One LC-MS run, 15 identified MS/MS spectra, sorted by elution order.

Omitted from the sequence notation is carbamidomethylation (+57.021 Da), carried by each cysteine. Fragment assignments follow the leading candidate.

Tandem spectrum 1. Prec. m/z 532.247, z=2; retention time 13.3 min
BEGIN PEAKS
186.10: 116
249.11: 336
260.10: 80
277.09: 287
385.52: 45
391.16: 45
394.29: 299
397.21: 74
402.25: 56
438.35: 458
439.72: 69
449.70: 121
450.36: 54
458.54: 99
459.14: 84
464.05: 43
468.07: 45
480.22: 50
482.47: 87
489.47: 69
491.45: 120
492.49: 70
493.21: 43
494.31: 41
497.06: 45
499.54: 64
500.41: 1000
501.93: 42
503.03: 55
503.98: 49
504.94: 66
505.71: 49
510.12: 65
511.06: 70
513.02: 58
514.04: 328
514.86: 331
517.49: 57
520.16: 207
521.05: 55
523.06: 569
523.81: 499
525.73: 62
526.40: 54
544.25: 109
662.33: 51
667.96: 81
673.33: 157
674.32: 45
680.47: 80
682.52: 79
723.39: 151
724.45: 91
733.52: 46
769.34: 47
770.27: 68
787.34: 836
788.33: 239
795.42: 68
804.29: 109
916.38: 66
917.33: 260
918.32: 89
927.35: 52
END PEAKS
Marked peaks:
* 260.10 = y2 +LK
* 397.21 = y3 +H
* 544.25 = y4 +M[+15.9949]
* 673.33 = y5 +E
* 787.34 = y6 +N
* 394.29 = y6 2+
* 916.38 = y7 +E
* 277.09 = b2 +FE
* 391.16 = b3 +N
* 520.16 = b4 +E
* 804.29 = b6 +M[+15.9949]H
* 917.33 = b7 +L
* 769.34 = y6-H2O
* 770.27 = y6-NH3
* 449.70 = y7-H2O 2+
* 249.11 = a2
* 459.14 = b7 2+ or y7 2+
* 523.06 = precursor-H2O 2+
* 521.05 = b4 isotope
* 674.32 = y5 isotope
* 788.33 = y6 isotope
* 918.32 = b7 isotope
Candidates:
* FENEM[+15.9949]HLK | very strong, 99%
Precursor neutral mass: 1062.479 Da
Termini: one end was not made by the enzyme

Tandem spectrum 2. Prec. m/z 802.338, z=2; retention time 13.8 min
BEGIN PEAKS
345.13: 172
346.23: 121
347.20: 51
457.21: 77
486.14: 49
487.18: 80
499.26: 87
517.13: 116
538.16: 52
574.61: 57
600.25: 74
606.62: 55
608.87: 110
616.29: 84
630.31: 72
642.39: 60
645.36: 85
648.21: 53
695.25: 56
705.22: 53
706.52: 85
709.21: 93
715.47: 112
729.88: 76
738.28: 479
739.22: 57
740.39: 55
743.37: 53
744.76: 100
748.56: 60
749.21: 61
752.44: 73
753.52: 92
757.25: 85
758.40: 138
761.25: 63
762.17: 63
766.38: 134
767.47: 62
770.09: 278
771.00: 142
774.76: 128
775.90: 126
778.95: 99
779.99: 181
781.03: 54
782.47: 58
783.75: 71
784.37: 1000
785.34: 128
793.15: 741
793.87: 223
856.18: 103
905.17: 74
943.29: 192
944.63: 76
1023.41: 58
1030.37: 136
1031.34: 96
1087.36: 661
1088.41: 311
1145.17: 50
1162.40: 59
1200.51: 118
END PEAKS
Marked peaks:
* 709.21 = y6
* 856.18 = y7 +M[+15.9949]
* 943.29 = y8 +S
* 1030.37 = y9 +S
* 1087.36 = y10 +G
* 1200.51 = y11 +L
* 715.47 = y13 2+ +QT
* 517.13 = b5
* 499.26 = b5-H2O
* 793.15 = precursor-H2O 2+
* 1031.34 = y9 isotope
* 1088.41 = y10 isotope
Candidates:
* SSQTLGSSM[+15.9949]DCSTAR | very strong, 99%
Precursor neutral mass: 1602.661 Da
Termini: one end was not made by the enzyme

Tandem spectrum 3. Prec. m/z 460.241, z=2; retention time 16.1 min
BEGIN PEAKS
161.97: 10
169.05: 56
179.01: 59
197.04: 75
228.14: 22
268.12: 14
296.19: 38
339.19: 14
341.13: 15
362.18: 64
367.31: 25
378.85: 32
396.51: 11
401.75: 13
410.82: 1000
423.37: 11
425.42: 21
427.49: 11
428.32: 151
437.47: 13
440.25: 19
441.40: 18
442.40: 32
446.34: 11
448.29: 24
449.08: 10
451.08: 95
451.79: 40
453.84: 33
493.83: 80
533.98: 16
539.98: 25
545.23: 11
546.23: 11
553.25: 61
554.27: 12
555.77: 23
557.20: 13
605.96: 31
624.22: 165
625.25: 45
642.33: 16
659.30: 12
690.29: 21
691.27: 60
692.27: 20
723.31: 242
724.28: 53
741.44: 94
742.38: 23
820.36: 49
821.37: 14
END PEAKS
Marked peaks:
* 553.25 = y4
* 624.22 = y5 +A
* 723.31 = y6 +V
* 820.36 = y7 +P
* 410.82 = y7 2+
* 197.04 = b2 +VP
* 296.19 = b3 +V
* 367.31 = b4 +A
* 741.44 = b7 +KM[+15.9949]V
* 169.05 = a2
* 451.08 = precursor-H2O 2+
* 554.27 = y4 isotope
* 742.38 = b7 isotope
* 821.37 = y7 isotope
Candidates:
* VPVAKM[+15.9949]VC | very strong, 99%
Precursor neutral mass: 918.467 Da
Termini: one end was not made by the enzyme

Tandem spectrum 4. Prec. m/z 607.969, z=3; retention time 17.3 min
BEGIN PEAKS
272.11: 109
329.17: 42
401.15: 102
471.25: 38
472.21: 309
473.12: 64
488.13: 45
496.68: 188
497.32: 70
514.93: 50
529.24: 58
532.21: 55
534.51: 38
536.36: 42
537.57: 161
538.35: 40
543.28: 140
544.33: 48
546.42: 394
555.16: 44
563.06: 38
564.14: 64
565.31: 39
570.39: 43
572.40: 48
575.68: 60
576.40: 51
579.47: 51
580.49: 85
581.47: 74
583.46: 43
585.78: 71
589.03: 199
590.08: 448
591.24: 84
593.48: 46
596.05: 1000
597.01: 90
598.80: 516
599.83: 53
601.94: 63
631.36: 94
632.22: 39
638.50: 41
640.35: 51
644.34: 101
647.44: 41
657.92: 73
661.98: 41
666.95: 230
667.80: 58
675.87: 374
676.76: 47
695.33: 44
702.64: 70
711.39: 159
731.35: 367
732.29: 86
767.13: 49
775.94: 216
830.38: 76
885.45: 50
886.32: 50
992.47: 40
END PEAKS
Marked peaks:
* 272.11 = y2 +PR
* 401.15 = y3 +E
* 472.21 = y4 +A
* 543.28 = y5 +A
* 644.34 = y6 +T
* 731.35 = y7 +S
* 830.38 = y8 +V
* 992.47 = b10
* 496.68 = b10 2+
* 546.42 = b11 2+ +V
* 590.08 = b12 2+ +S
* 640.35 = b13 2+ +T
* 675.87 = b14 2+ +A
* 711.39 = b15 2+ +A
* 775.94 = b16 2+ +E
* 532.21 = b5-H2O
* 631.36 = b13-H2O 2+
* 666.95 = b14-H2O 2+
* 473.12 = y4 isotope
* 544.33 = y5 isotope
* 732.29 = y7 isotope
Candidates:
* AHNQVAADNAVSTAAEPR | strong, 90%
Precursor neutral mass: 1820.885 Da
Termini: one end was not made by the enzyme

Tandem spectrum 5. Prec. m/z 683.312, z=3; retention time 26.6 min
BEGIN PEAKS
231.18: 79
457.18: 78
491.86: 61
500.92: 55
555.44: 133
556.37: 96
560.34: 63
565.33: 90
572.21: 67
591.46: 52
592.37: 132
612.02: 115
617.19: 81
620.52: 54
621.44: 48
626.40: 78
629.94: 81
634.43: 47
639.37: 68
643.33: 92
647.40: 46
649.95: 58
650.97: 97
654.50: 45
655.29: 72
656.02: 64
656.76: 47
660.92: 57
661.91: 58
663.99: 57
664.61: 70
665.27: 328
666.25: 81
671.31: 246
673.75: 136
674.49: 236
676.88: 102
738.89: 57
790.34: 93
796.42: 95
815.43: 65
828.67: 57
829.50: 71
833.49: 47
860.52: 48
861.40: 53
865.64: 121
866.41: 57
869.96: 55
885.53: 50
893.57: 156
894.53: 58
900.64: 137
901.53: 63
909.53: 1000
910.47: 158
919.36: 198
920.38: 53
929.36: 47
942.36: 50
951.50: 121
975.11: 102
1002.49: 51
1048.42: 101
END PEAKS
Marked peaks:
* 457.18 = y3 +FYK
* 572.21 = y4 +D
* 643.33 = y5 +A
* 790.34 = y6 +M[+15.9949]
* 919.36 = y7 +E
* 1048.42 = y8 +E
* 560.34 = y9 2+ +A
* 617.19 = y10 2+ +N
* 673.75 = y11 2+ +L
* 592.37 = y15 3+
* 815.43 = b8
* 929.36 = b9 +N
* 500.92 = b10 2+ +A
* 565.33 = b11 2+ +E
* 629.94 = b12 2+ +E
* 738.89 = b14 2+ +M[+15.9949]A
* 796.42 = b15 2+ +D
* 869.96 = b16 2+ +F
* 665.27 = y11-H2O 2+ or y11-NH3 2+
* 920.38 = y7 isotope
Candidates:
* ESGQKATLNAEEM[+15.9949]ADFYK | very strong, 99%
Precursor neutral mass: 2046.914 Da
Termini: one end was not made by the enzyme

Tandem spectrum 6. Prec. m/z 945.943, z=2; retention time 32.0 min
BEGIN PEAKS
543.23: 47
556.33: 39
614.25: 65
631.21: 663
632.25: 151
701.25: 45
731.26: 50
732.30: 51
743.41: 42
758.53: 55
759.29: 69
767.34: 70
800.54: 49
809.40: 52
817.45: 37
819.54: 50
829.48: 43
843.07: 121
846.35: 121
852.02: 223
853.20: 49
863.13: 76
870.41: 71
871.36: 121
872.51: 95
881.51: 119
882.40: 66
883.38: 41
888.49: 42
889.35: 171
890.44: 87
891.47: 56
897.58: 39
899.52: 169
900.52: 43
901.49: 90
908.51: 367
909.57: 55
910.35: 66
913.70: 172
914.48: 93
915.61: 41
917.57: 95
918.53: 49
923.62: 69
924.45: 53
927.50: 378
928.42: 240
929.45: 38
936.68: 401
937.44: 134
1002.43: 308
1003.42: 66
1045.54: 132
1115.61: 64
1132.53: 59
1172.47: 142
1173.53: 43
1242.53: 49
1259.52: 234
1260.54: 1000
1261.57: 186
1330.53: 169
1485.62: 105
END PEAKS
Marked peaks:
* 631.21 = y6
* 759.29 = y7 +Q
* 846.35 = y8 +S
* 1002.43 = y9 +R
* 1172.47 = y11 +GI
* 1259.52 = y12 +S
* 1330.53 = y13 +A
* 809.40 = y15 2+ +TW
* 910.35 = y17 2+ +SD
* 632.25 = b6
* 889.35 = b9 +SGI
* 1045.54 = b10 +R
* 1132.53 = b11 +S
* 1260.54 = b12 +Q
* 1485.62 = b14 +PQ
* 852.02 = b16 2+ +GC
* 908.51 = b17 2+ +L
* 901.49 = y17-H2O 2+
* 543.23 = b5-H2O
* 701.25 = b7-H2O
* 871.36 = b9-H2O
* 936.68 = precursor-H2O 2+
* 890.44 = b9 isotope
* 1003.42 = y9 isotope
* 1173.53 = y11 isotope
* 1261.57 = b12 isotope
Candidates:
* ASDTWASGIRSQPQGCLG | very strong, 99%
Precursor neutral mass: 1889.871 Da
Termini: one end was not made by the enzyme

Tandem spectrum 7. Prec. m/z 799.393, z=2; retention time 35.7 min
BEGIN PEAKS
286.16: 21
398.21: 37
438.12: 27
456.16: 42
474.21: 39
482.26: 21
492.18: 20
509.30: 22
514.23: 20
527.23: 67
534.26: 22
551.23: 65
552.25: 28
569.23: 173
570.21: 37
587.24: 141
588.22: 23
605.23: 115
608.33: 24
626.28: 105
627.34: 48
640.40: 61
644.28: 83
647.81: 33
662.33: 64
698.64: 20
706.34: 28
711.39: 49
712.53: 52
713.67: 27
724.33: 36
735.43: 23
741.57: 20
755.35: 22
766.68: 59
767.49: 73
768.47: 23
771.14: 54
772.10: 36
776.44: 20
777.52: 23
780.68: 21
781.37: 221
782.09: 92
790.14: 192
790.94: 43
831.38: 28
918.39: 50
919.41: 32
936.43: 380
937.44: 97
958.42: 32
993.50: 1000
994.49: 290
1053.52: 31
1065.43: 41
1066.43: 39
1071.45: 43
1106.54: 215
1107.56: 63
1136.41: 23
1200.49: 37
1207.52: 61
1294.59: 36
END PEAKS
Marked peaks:
* 398.21 = y3 +LEH
* 527.23 = y4 +E
* 640.40 = y5 +L
* 711.39 = y6 +A
* 936.43 = y8 +PQ
* 993.50 = y9 +G
* 1106.54 = y10 +L
* 1207.52 = y11 +T
* 1294.59 = y12 +S
* 647.81 = y12 2+
* 492.18 = b5
* 605.23 = b6 +L
* 662.33 = b7 +G
* 958.42 = b10 +PQA
* 1071.45 = b11 +L
* 1200.49 = b12 +E
* 509.30 = y4-H2O
* 918.39 = y8-H2O
* 286.16 = b3-H2O
* 474.21 = b5-H2O
* 587.24 = b6-H2O
* 644.28 = b7-H2O
* 1053.52 = b11-H2O
* 790.14 = precursor-H2O 2+
* 937.44 = y8 isotope
* 994.49 = y9 isotope
* 1107.56 = y10 isotope
Candidates:
* SSESTLGPQALELEH | very strong, 99%
Precursor neutral mass: 1596.771 Da
Termini: one end was not made by the enzyme

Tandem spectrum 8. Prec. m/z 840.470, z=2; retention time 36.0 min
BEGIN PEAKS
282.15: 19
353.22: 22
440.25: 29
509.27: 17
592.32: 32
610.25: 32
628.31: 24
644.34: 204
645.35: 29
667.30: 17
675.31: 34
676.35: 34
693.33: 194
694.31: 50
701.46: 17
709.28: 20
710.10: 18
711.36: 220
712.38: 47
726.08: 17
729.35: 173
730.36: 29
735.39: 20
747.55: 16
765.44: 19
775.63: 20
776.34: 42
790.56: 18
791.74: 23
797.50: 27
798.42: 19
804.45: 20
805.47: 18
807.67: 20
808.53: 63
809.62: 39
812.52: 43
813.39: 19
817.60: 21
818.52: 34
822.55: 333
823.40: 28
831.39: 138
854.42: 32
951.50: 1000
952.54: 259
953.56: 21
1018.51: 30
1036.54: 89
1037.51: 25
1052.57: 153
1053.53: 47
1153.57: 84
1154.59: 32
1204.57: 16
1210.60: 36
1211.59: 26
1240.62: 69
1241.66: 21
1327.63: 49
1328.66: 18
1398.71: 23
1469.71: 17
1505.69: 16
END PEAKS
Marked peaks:
* 644.34 = y6
* 854.42 = y8 +PL
* 951.50 = y9 +P
* 1052.57 = y10 +T
* 1153.57 = y11 +T
* 1240.62 = y12 +S
* 1327.63 = y13 +S
* 1398.71 = y14 +A
* 282.15 = b3 +PLA
* 353.22 = b4 +A
* 440.25 = b5 +S
* 628.31 = b7 +ST
* 729.35 = b8 +T
* 1036.54 = b11 +PPL
* 509.27 = b6-H2O
* 610.25 = b7-H2O
* 711.36 = b8-H2O
* 1018.51 = b11-H2O
* 831.39 = precursor-H2O 2+
* 645.35 = y6 isotope
* 712.38 = b8-H2O isotope
* 730.36 = b8 isotope
* 952.54 = y9 isotope
* 1037.51 = b11 isotope
* 1053.53 = y10 isotope
* 1154.59 = y11 isotope
* 1241.66 = y12 isotope
* 1328.66 = y13 isotope
Candidates:
* PLAASSTTPPLPSSVVR | very strong, 99%
Precursor neutral mass: 1678.925 Da
Termini: one end was not made by the enzyme

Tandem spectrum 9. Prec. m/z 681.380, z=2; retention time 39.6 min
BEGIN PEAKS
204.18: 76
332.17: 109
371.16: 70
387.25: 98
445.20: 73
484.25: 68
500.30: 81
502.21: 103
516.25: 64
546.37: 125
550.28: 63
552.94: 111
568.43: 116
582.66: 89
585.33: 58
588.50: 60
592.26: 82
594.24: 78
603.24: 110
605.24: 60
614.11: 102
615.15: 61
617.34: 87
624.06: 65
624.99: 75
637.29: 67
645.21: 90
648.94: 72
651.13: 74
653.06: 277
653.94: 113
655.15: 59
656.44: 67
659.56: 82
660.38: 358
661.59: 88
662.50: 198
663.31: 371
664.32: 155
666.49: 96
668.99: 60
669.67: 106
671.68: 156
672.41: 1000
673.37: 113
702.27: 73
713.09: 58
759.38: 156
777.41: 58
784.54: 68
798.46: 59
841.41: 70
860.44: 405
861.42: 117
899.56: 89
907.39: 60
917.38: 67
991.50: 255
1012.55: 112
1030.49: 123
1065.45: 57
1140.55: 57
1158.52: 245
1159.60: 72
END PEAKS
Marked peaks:
* 204.18 = y2 +GK
* 332.17 = y3 +Q
* 445.20 = y4 +L
* 546.37 = y5 +T
* 660.38 = y6 +N
* 759.38 = y7 +V
* 860.44 = y8 +T
* 991.50 = y9 +M
* 552.94 = y10 2+ +L
* 653.06 = y12 2+ +SI
* 371.16 = b4
* 502.21 = b5 +M
* 603.24 = b6 +T
* 702.27 = b7 +V
* 917.38 = b9 +NT
* 1030.49 = b10 +L
* 1158.52 = b11 +Q
* 484.25 = b5-H2O
* 585.33 = b6-H2O
* 798.46 = b8-H2O
* 1012.55 = b10-H2O
* 1140.55 = b11-H2O
* 672.41 = precursor-H2O 2+
* 861.42 = y8 isotope
* 1159.60 = b11 isotope
Candidates:
* GSILMTVNTLQGK | very strong, 99%
Precursor neutral mass: 1360.745 Da
Termini: one end was not made by the enzyme

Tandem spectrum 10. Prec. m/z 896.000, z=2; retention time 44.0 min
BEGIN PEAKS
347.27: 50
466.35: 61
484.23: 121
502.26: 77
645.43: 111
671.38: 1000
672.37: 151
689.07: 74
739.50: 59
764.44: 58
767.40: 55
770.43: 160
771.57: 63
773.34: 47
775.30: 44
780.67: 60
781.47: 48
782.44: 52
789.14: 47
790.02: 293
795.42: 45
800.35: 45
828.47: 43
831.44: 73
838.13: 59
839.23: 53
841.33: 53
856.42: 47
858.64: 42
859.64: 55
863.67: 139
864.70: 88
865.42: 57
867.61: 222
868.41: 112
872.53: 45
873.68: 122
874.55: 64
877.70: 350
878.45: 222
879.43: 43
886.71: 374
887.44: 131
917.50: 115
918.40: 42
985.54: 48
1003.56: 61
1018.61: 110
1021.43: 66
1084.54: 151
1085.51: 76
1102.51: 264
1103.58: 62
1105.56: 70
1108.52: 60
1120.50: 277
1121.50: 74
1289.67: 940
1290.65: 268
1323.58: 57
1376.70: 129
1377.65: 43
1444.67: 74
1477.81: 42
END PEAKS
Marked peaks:
* 347.27 = y3 +LSK
* 671.38 = y6 +PNI
* 770.43 = y7 +V
* 917.50 = y8 +F
* 1018.61 = y9 +T
* 1105.56 = y10 +S
* 1289.67 = y12 +PS
* 645.43 = y12 2+
* 1376.70 = y13 +S
* 1477.81 = y14 +T
* 739.50 = y14 2+
* 790.02 = y15 2+ +T
* 502.26 = b5
* 773.34 = b8 +PSS
* 1021.43 = b10 +TF
* 1120.50 = b11 +V
* 1444.67 = b14 +PNI
* 484.23 = b5-H2O
* 856.42 = b9-H2O
* 1003.56 = b10-H2O
* 1102.51 = b11-H2O
* 886.71 = precursor-H2O 2+
* 672.37 = y6 isotope
* 771.57 = y7 isotope
* 918.40 = y8 isotope
* 1121.50 = b11 isotope
* 1290.65 = y12 isotope
* 1377.65 = y13 isotope
Candidates:
* IVTTSPSSTFVPNILSK | very strong, 99%
Precursor neutral mass: 1789.985 Da
Termini: one end was not made by the enzyme

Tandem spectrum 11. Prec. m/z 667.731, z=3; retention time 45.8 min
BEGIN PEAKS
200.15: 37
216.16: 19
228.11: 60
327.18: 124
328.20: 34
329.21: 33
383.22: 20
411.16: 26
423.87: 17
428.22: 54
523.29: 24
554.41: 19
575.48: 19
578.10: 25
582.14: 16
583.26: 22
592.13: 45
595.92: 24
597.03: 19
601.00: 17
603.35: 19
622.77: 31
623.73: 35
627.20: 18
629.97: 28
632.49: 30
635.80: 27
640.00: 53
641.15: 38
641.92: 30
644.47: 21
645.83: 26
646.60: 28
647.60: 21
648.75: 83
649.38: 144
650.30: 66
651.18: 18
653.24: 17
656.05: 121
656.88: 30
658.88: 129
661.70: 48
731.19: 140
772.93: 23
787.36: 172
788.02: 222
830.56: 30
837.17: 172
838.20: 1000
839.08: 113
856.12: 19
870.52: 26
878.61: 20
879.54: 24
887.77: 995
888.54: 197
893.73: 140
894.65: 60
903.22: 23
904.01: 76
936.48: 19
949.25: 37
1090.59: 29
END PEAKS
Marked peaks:
* 731.19 = y13 2+
* 787.36 = y14 2+ +I
* 838.20 = y15 2+ +T
* 887.77 = y16 2+ +V
* 228.11 = b2 +NL
* 327.18 = b3 +V
* 428.22 = b4 +T
* 523.29 = b5-H2O
* 200.15 = a2
Candidates:
* NLVTINPSIITLKYGNLK | strong, 90%
Precursor neutral mass: 2000.171 Da
Termini: one end was not made by the enzyme

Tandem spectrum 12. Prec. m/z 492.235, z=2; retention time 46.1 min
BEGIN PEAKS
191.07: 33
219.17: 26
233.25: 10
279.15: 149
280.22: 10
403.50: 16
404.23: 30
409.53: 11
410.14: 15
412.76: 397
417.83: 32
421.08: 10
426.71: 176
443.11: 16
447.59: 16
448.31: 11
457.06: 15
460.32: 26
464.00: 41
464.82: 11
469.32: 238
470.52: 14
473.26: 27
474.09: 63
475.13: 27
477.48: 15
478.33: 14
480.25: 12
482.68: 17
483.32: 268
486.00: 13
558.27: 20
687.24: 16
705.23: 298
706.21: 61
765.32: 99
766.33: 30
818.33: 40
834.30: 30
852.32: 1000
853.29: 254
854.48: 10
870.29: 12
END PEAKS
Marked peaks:
* 279.15 = y2 +FL
* 765.32 = y6
* 219.17 = b2 +AF
* 558.27 = b5 +SHD
* 705.23 = b6 +F
* 852.32 = b7 +F
* 426.71 = b7 2+
* 834.30 = b7-H2O
* 191.07 = a2
* 483.32 = precursor-H2O 2+
* 706.21 = b6 isotope
* 766.33 = y6 isotope
* 853.29 = b7 isotope
Candidates:
* AFSHDFFL | very strong, 99%
Precursor neutral mass: 982.455 Da
Termini: one end was not made by the enzyme

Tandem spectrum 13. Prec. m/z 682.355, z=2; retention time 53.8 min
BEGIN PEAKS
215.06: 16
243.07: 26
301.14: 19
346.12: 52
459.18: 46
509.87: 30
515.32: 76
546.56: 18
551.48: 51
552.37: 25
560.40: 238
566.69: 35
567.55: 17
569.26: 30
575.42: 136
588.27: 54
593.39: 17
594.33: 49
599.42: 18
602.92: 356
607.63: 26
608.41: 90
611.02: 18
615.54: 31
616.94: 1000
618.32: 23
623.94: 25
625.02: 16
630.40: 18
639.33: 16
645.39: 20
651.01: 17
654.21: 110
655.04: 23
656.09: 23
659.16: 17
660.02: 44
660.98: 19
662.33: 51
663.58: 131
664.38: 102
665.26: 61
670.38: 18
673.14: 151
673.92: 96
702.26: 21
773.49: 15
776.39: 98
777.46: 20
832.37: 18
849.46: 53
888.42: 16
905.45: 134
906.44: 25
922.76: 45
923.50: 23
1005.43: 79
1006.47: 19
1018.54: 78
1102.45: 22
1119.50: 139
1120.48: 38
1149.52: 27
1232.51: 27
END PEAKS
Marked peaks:
* 515.32 = y4
* 662.33 = y5 +F
* 776.39 = y6 +N
* 905.45 = y7 +E
* 1018.54 = y8 +L
* 509.87 = y8 2+
* 1149.52 = y9 +M
* 575.42 = y9 2+
* 215.06 = b2 +DV
* 346.12 = b3 +M
* 459.18 = b4 +L
* 588.27 = b5 +E
* 702.26 = b6 +N
* 849.46 = b7 +F
* 1005.43 = b8 +R
* 1119.50 = b9 +N
* 560.40 = b9 2+
* 1232.51 = b10 +L
* 616.94 = b10 2+
* 645.39 = y5-NH3
* 832.37 = b7-NH3
* 1102.45 = b9-NH3
* 673.14 = precursor-H2O 2+
* 777.46 = y6 isotope
* 906.44 = y7 isotope
* 1006.47 = b8 isotope
* 1120.48 = b9 isotope
Candidates:
* DVMLENFRNLL | very strong, 99%
Precursor neutral mass: 1362.695 Da
Termini: one end was not made by the enzyme

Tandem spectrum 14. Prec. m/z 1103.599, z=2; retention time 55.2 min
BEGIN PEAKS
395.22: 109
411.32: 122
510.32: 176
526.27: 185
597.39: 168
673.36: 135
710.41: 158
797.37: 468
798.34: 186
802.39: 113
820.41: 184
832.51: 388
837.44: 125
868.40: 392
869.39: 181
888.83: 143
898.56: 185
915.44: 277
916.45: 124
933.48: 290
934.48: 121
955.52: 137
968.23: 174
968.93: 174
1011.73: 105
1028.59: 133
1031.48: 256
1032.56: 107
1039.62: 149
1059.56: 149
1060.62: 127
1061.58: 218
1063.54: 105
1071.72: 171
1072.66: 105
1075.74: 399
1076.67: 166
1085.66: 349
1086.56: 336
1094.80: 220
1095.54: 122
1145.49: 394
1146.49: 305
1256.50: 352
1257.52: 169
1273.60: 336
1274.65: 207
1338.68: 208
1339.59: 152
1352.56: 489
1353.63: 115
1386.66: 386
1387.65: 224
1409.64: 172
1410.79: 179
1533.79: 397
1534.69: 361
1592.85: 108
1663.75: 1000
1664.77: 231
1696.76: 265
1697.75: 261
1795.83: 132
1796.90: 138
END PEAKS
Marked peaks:
* 597.39 = y5
* 710.41 = y6 +L
* 797.37 = y7 +S
* 868.40 = y8 +A
* 1031.48 = y9 +Y
* 1145.49 = y10 +N
* 1273.60 = y11 +Q
* 1386.66 = y12 +L
* 1533.79 = y13 +F
* 1696.76 = y14 +Y
* 1795.83 = y15 +V
* 898.56 = y15 2+
* 1011.73 = y17 2+ +LI
* 411.32 = b4
* 510.32 = b5 +V
* 673.36 = b6 +Y
* 820.41 = b7 +F
* 933.48 = b8 +L
* 1061.58 = b9 +Q
* 1338.68 = b11 +NY
* 1409.64 = b12 +A
* 802.39 = b7-H2O
* 915.44 = b8-H2O
* 1592.85 = b14-NH3
* 1094.80 = precursor-H2O 2+
* 798.34 = y7 isotope
* 869.39 = y8 isotope
* 916.45 = b8-H2O isotope
* 934.48 = b8 isotope
* 1032.56 = y9 isotope
* 1146.49 = y10 isotope
* 1274.65 = y11 isotope
* 1339.59 = b11 isotope
* 1387.65 = y12 isotope
* 1410.79 = b12 isotope
* 1534.69 = y13 isotope
* 1697.75 = y14 isotope
* 1796.90 = y15 isotope
Candidates:
* SPLIVYFLQNYASLQQHGK | strong, 90%
Precursor neutral mass: 2205.183 Da

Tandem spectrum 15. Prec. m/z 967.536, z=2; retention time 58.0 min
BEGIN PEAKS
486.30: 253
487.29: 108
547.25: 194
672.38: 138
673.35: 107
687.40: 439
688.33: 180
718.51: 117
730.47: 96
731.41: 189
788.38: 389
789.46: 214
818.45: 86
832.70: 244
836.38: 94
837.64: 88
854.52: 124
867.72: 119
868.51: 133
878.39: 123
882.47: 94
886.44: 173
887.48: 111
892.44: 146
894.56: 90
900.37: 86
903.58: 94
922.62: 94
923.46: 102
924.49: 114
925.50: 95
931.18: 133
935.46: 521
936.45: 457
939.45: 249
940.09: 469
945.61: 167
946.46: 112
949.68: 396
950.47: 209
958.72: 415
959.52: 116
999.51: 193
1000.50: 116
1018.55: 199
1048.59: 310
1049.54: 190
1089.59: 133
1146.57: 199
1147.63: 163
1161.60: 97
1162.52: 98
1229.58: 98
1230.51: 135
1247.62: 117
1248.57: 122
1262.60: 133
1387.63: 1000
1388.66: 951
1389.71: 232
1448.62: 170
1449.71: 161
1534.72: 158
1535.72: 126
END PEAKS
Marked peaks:
* 687.40 = y6
* 788.38 = y7 +T
* 935.46 = y8 +F
* 1048.59 = y9 +L
* 1161.60 = y10 +L
* 1387.63 = y12 +PE
* 1534.72 = y13 +F
* 867.72 = y15 2+ +AQ
* 547.25 = b5
* 886.44 = b8 +PEL
* 999.51 = b9 +L
* 1146.57 = b10 +F
* 1247.62 = b11 +T
* 868.51 = b8-H2O
* 1229.58 = b11-H2O
* 1230.51 = b11-NH3
* 958.72 = precursor-H2O 2+
* 688.33 = y6 isotope
* 789.46 = y7 isotope
* 887.48 = b8 isotope
* 1000.50 = b9 isotope
* 1049.54 = y9 isotope
* 1147.63 = b10 isotope
* 1388.66 = y12 isotope
* 1535.72 = y13 isotope
Candidates:
* ISAQFPELLFTPMQAIK | strong, 90%
Precursor neutral mass: 1933.057 Da
Termini: one end was not made by the enzyme

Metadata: For these measurements the instrument was Orbitrap Fusion ETD and fragmentation was done by CID. Fragment tolerance: 0.5 m/z. The sample consists of synthetic peptides.